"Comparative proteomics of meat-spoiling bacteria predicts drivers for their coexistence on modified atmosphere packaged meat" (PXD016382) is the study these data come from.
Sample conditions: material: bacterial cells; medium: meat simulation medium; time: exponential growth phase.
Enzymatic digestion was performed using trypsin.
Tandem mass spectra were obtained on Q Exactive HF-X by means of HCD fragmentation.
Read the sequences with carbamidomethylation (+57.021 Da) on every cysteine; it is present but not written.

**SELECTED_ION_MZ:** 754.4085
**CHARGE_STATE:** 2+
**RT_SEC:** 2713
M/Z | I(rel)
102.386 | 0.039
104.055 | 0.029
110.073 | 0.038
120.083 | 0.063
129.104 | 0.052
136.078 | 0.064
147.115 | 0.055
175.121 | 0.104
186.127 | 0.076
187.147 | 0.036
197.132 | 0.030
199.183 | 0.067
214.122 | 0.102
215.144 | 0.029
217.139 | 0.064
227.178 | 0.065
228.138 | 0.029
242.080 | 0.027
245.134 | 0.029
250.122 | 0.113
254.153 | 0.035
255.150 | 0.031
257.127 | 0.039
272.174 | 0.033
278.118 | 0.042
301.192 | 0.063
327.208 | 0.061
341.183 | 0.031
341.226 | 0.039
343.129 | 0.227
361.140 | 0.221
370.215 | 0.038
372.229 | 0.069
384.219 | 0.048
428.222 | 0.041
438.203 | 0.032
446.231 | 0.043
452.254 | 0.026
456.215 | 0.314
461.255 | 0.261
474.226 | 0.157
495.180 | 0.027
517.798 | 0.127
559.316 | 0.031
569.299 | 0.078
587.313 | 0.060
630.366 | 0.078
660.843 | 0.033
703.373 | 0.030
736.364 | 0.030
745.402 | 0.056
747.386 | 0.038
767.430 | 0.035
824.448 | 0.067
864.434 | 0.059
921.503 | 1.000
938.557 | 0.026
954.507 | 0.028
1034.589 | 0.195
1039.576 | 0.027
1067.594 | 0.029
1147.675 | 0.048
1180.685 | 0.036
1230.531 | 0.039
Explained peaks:
175.121  y1
630.366  y6
767.430  y7
384.219  y7++
824.448  y8
921.503  y9
461.255  y9++
1034.589  y10
517.798  y10++
1147.675  y11
361.140  b4
474.226  b5
587.313  b6
452.254  y9-H2O++
242.080  b3-H2O
343.129  b4-H2O
456.215  b5-H2O
569.299  b6-H2O
446.231  a5
559.316  a6
745.402  precursor-H2O++
187.147  int(TI-CO)
197.132  int(TI-H2O)
199.183  int(IL-CO)
215.144  int(TI)
227.178  int(IL)
228.138  int(GGI)
341.226  int(GGIL)
110.073  imm H
Top candidate: DSGTILPGHGGILDR (almost certain, 99%)
PTMs: none | Elemental formula: C64H106N20O22 | Theoretical neutral mass: 1506.7791 Da | Error: +15.5 ppm | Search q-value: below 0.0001 | Precursor neutral mass: 1506.802 Da